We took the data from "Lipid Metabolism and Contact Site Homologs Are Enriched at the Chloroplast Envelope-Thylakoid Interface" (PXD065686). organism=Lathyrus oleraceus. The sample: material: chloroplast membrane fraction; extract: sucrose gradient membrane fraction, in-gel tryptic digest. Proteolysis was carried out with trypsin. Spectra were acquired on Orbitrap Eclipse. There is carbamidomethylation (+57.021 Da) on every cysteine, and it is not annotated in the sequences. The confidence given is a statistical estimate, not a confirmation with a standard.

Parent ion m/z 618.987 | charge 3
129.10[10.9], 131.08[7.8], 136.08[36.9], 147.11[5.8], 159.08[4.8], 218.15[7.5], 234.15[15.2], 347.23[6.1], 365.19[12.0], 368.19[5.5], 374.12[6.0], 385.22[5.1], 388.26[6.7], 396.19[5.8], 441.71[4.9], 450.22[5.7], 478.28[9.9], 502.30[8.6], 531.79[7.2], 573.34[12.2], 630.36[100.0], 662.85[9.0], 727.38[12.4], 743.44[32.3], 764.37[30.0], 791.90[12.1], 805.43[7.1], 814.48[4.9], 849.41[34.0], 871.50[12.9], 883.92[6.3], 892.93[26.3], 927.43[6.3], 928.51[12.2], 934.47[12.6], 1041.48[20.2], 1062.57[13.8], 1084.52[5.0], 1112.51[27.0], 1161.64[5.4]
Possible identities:
1) NIHLN[Deamidated]GNYGGALGANGLAK [0.75]
2) NIHLNGN[Deamidated]YGGALGANGLAK [0.20]
The fragments leave the site open.
Species: Pisum sativum | Measured neutral mass: 1853.939 Da
Fragment assignments (best match): 147.11 [y1] | 218.15 [y2] | 388.26 [y4] | 502.30 [y5] | 573.34 [y6] | 630.36 [y7] | 743.44 [y8] | 814.48 [y9] | 871.50 [y10] | 365.19 [b3] | 478.28 [b4] | 764.37 [b7] | 927.43 [b8] | 1041.48 [b10] | 1112.51 [b11] | 129.10 [y1-H2O] | 1084.52 [a11] | 136.08 [imm(Y)]